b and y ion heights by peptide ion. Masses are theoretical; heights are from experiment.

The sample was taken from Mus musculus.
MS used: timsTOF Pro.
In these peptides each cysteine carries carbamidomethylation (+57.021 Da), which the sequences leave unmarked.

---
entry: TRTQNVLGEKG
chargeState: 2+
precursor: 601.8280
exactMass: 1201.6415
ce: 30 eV
msms:
  390.198: 318  # y4+
  487.262: 347  # b4+
  503.282: 210  # y5+
  601.305: 471  # b5+
  602.351: 999  # y6+
  700.374: 239  # b6+
  813.458: 334  # b7+
  870.479: 297  # b8+
  945.500: 334  # y9+
  999.522: 487  # b9+

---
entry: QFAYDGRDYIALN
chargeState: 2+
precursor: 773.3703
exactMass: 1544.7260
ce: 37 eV
msms:
  317.182: 670  # y3+
  347.171: 717  # b3+
  430.266: 552  # y4+
  593.329: 447  # y5+
  625.262: 740  # b5+
  708.356: 999  # y6+
  838.384: 376  # b7+
  864.457: 270  # y7+
  921.479: 740  # y8+
  953.411: 341  # b8+
  1036.506: 717  # y9+

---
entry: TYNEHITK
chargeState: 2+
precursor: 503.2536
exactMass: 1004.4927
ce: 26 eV
msms:
  361.245: 628  # y3+
  379.161: 999  # b3+
  498.303: 402  # y4+
  508.204: 463  # b4+
  627.346: 927  # y5+
  645.263: 711  # b5+
  741.389: 752  # y6+
  758.347: 628  # b6+
  859.394: 618  # b7+
  904.452: 587  # y7+

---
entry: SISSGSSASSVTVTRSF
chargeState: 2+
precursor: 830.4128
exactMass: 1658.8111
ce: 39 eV
msms:
  409.219: 522  # y3+
  432.209: 134  # b5+
  510.267: 745  # y4+
  519.241: 656  # b6+
  606.273: 388  # b7+
  609.336: 984  # y5+
  677.310: 790  # b8+
  710.383: 984  # y6+
  764.342: 298  # b9+
  809.452: 805  # y7+
  896.484: 745  # y8+
  983.516: 999  # y9+
  1051.490: 805  # b12+
  1054.553: 731  # y10+